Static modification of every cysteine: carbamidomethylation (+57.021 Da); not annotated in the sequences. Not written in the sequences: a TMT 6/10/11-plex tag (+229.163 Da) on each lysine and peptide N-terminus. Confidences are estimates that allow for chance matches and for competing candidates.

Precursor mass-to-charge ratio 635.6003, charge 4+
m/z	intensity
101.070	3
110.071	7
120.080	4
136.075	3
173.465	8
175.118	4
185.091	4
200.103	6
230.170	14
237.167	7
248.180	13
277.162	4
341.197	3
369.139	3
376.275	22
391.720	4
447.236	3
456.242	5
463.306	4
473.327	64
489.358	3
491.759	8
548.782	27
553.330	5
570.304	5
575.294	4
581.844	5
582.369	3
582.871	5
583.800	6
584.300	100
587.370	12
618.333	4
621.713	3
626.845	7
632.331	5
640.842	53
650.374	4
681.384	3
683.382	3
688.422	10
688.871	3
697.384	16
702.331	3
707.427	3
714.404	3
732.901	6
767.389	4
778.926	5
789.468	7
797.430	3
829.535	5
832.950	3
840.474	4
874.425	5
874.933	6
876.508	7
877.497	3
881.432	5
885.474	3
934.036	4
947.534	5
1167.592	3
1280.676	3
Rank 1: VSHQTEANALIAQASTTNPK
Confidence in the match: 99%
PTMs: only the fixed ones
Bonds covered: 16 of 19
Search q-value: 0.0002
Protein's organism: Chaetomium thermophilum
Order not shown by the fragments: V1-H3, A14-S15
Identified fragments: immonium Q = 101.070 | immonium H = 110.071 | int(AQ) = 200.103 | intact tag = 230.170 | y2^2+ = 237.167 | b4^2+ = 341.197 | y1 = 376.275 | b5^2+ = 391.720 | b6-H2O^2+ = 447.236 | b6^2+ = 456.242 | y2 = 473.327 | b7^2+ = 491.759 | b8^2+ = 548.782 | b3 = 553.330 | b9-H2O^2+ = 575.294 | b9^2+ = 584.300 | y3 = 587.370 | b10-NH3^2+ = 632.331 | b10^2+ = 640.842 | b4 = 681.384 | y4 = 688.422 | b11-NH3^2+ = 688.871 | b11^2+ = 697.384 | b12^2+ = 732.901 | y5 = 789.468 | y7 = 947.534 | b9 = 1167.592 | b10 = 1280.676

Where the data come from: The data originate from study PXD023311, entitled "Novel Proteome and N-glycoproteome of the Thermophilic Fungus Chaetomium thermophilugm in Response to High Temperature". The sample material stems from Thermochaetoides thermophila. Recorded for this sample: strain: CGMCC 3.17990; material: mycelium; medium: CCM medium; time: 3 days growth; temperature: 30, 50 and 55 °C mixed in one TMT set; fraction: 9. Peptides were generated by digestion with trypsin. Instrument and fragmentation method: Q Exactive Plus, HCD.